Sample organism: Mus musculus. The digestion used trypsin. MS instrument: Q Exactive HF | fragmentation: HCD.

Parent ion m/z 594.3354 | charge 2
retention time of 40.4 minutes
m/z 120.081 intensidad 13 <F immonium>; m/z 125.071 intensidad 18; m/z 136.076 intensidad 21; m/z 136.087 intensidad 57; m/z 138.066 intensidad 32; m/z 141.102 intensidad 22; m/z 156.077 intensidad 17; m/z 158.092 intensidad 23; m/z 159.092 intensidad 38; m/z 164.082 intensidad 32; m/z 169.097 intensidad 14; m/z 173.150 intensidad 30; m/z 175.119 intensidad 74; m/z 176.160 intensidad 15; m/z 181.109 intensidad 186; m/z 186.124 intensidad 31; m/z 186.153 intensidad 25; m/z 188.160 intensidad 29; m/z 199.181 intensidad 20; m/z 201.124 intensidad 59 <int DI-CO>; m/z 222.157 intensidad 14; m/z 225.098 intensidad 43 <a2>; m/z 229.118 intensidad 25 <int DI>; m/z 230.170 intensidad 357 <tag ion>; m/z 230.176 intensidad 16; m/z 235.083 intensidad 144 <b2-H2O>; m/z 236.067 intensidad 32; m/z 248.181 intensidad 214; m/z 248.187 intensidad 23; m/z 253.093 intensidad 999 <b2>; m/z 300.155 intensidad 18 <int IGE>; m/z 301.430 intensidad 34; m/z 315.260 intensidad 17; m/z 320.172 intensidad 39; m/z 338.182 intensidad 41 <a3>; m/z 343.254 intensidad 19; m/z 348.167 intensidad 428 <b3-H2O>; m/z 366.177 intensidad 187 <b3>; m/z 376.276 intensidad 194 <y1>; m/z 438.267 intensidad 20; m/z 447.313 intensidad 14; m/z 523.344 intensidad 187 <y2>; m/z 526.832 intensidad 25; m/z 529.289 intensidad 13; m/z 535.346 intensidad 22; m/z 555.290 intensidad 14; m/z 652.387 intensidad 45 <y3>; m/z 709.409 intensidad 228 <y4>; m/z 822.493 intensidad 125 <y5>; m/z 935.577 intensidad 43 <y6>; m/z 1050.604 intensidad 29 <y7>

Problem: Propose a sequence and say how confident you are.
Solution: HDIIGEFK[TMT6plex]
Chance of being right: 99%

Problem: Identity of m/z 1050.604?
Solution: At m/z 1050.604: y7, corresponding to the last 7 residues (DIIGEFK), charge 1+.

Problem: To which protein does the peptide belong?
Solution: Synaptotagmin-1 (Syt1, P46096), residues 237 to 244.

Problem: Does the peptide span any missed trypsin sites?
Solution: None were missed.

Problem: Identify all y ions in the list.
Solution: y1, y2, y3, y4, y5, y6 and y7.